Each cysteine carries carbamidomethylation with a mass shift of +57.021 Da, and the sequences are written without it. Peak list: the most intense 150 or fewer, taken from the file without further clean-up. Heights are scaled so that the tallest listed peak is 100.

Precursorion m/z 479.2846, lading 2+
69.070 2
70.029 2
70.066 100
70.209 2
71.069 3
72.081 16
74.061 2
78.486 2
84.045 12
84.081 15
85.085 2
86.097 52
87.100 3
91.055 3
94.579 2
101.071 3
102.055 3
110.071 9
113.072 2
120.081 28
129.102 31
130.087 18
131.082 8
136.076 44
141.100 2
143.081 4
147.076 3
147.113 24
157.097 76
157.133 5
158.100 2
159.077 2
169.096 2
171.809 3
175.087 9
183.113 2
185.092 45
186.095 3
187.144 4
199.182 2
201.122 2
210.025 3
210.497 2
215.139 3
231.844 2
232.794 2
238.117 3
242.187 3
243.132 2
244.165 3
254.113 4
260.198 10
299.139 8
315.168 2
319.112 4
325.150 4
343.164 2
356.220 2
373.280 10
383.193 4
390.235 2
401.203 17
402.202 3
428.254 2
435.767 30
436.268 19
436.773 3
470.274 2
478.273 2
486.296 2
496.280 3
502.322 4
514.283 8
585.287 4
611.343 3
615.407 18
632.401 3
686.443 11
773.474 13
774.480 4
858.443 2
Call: SPSAIEILK (99%)
Mods: none
Elemental formula: C43H76N10O14
Cleavages seen: 8 of 8
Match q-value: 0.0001
Neutral mass: 956.555 Da
Ions assigned:
ion	m/z
P immonium	70.066
P immonium 13C	71.069
E-H2O immonium	84.045
K-NH3 immonium	84.081
K-NH3 immonium 13C	85.085
L/I immonium	86.097
L/I immonium 13C	87.100
E immonium	102.055
y1-H2O	129.102
y1-NH3	130.087
SA-CO internal	131.082
y1	147.113
a2	157.097
a2 13C	158.100
SA internal	159.077
b2	185.092
b2 13C	186.095
IE-CO internal	215.139
y2-H2O	242.187
IE internal	243.132
b3-H2O	254.113
y2	260.198
a4	315.168
b4-H2O	325.150
b4	343.164
IEI internal	356.220
y3	373.280
SAIE internal	401.203
SAIE internal 13C	402.202
y8^2	435.767
y8^2 13C	436.268
y8^2 13C2	436.773
precursor-H2O^2	470.274
y4	502.322
b6	585.287
PSAIEI internal	611.343
y5	615.407
y6	686.443
y7	773.474
y7 13C	774.480

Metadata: Sample conditions: organism: Helicobacter pylori. The proteins were cleaved with trypsin.